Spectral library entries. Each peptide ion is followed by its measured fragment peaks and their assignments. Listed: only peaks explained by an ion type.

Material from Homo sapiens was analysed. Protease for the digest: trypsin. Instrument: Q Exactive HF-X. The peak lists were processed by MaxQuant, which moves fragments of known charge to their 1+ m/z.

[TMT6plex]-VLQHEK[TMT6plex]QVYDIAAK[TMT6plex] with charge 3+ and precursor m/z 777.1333
> 102.0552 60 "Imm-E"
> 110.0716 137 "Imm-H"
> 136.0761 75 "Imm-Y"
> 230.1711 951 "tag ion"
> 301.2447 152 "a1"
> 329.2399 252 "b1"
> 376.2769 243 "y1"
> 442.3241 153 "b2"
> 447.3142 173 "y2"
> 518.3517 201 "y3"
> 570.3829 152 "b3"
> 631.4360 224 "y4"
> 746.4631 72 "y5"
> 836.4864 68 "b5"
> 909.5279 166 "y6"
> 1008.5959 69 "y7"
> 1136.6577 44 "y8"
> 1165.7531 35 "a6"
> 1193.7451 107 "b6"
> 1293.8077 105 "a7"
> 1321.8042 237 "b7"
> 1392.8777 97 "a8"
> 1420.8726 134 "b8"
> 1493.9174 104 "y9"
> 1583.9369 39 "b9"
> 1622.9570 69 "y10"
> 1698.9642 439 "b10"
> 1760.0190 109 "y11"
> 1812.0491 55 "b11"
> 1870.0551 41 "y12-H2O"
> 1883.0869 72 "b12"
> 1888.0801 35 "y12"
> 1954.1241 40 "b13"
> 2001.1608 114 "y13"
> 2329.3958 999 "parent"
Chance of being right: 99%

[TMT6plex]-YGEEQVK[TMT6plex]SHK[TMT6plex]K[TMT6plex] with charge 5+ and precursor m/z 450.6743
> 101.0711 87 "Imm-Q"
> 102.0552 291 "Imm-E"
> 110.0715 374 "Imm-H"
> 136.0760 130 "Imm-Y"
> 230.1709 999 "tag ion"
> 365.2394 59 "a1"
> 376.2766 180 "y1"
> 393.2344 171 "b1"
> 422.2603 55 "a2"
> 551.3039 119 "a3"
> 579.2991 408 "b3"
> 680.3459 69 "a4"
> 708.3418 177 "b4"
> 733.5354 208 "y2"
> 836.3996 75 "b5"
> 870.5942 209 "y3"
> 957.6268 363 "y4"
> 1314.8856 618 "y5"
> 1413.9540 378 "y6"
> 1524.9882 263 "y7-NH3"
> 1542.0135 211 "y7"
> 1653.0446 61 "y8-H2O"
> 1671.0559 83 "y8"
Chance of being right: 99%

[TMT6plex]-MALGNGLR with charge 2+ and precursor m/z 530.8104
> 112.0872 96 "Imm-R-NH3"
> 158.0928 162 "y1-NH3"
> 175.1195 561 "y1"
> 230.1710 999 "tag ion"
> 333.2166 67 "a1"
> 361.2119 105 "b1"
> 432.2489 163 "b2"
> 602.3553 105 "b4"
> 700.4120 102 "y7"
> 716.3945 58 "b5"
> 773.4199 191 "b6"
> 1060.6162 450 "parent"
Chance of being right: 98%

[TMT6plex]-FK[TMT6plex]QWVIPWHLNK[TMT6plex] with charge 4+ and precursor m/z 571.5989
> 110.0715 680 "Imm-H"
> 120.0810 151 "Imm-F"
> 159.0921 108 "Imm-W"
> 230.1709 447 "tag ion"
> 370.7351 59 "y4²⁺"
> 376.2768 200 "y1"
> 473.2927 55 "y2-NH3"
> 490.3200 388 "y2"
> 603.4045 370 "y3"
> 740.4639 91 "y4"
> 862.5573 261 "b3"
> 1020.6420 242 "a4"
> 1023.5968 60 "y6"
> 1048.6373 684 "b4"
> 1119.7115 238 "a5"
> 1147.7062 999 "b5"
> 1232.7946 79 "a6"
> 1260.7903 827 "b6"
Chance of being right: 99%